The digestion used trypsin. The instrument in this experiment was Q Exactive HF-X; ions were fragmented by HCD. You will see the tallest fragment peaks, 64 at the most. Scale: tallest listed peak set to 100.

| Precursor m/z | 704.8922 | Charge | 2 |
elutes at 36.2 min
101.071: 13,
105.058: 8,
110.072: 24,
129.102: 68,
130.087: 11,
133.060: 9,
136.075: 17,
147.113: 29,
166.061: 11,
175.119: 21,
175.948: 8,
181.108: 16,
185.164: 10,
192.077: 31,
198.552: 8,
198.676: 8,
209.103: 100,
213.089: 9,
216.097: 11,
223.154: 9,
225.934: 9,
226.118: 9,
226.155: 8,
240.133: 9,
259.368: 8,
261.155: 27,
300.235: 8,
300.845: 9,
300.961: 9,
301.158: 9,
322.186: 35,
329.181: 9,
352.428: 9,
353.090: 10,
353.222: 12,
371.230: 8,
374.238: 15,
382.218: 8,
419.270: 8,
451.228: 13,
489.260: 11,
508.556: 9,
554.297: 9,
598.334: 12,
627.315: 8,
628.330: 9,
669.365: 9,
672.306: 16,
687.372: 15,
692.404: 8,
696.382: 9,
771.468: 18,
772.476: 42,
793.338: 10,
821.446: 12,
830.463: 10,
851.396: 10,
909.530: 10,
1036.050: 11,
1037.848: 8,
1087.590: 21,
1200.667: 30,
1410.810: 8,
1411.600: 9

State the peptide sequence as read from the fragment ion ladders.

In neutral form, the 2+ precursor at m/z 704.8922 has a mass of 1407.770 Da.

y series, reading in from the C-terminus, initial value water plus a proton (19.018):
y1 147.113: +128.095 = K
y2 261.155: +114.042 = N
y3 374.238: +113.083 = L/I
y4 489.260: +115.022 = D
y(n) 830.463: +341.203 = a stretch of undetermined residues
y(n) 1087.590: +257.127 = a gap consistent with A + W, or E + K
y(n) 1200.667: +113.077 = L/I
Between the last y ion and the whole peptide (MH+): 208.11 = a gap consistent with A + H

Stepping through the b ions from the N-terminus, beginning from a proton (1.007):
b2 209.103: +208.096 = a gap consistent with A + H
b3 322.186: +113.083 = L/I
b4 451.228: +129.042 = E
b6 692.404: +241.176 = a gap consistent with K + L/I
b7 821.446: +129.042 = E

Given the precursor mass, the b ion at 451.228 and the y ion at 830.463 break bonds that are 128.09 apart: K
Given the precursor mass, the b ion at 692.404 and the y ion at 830.463 break bonds that are 113.08 apart: L/I
Given the precursor mass, the b ion at 821.446 and the y ion at 489.260 break bonds that are 99.08 apart: V

The steps fix [208.096]LEKLEVDLNK, where a mass stands for residues that they leave open. Read L as L or I.

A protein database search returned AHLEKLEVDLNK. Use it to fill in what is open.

- AH: calculated 208.096, observed 208.096
The whole peptide comes to 1407.772 Da, against 1407.770 measured.

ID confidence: almost certain
Ion assignments:
mz,ion
147.113,y1
261.155,y2
374.238,y3
489.260,y4
830.463,y7
1087.590,y9
1200.667,y10
669.365,y11++
209.103,b2
322.186,b3
451.228,b4
692.404,b6
821.446,b7
129.102,y1-H2O
130.087,y1-NH3
181.108,a2
696.382,prec-NH3++
371.230,LEK internal
110.072,H immonium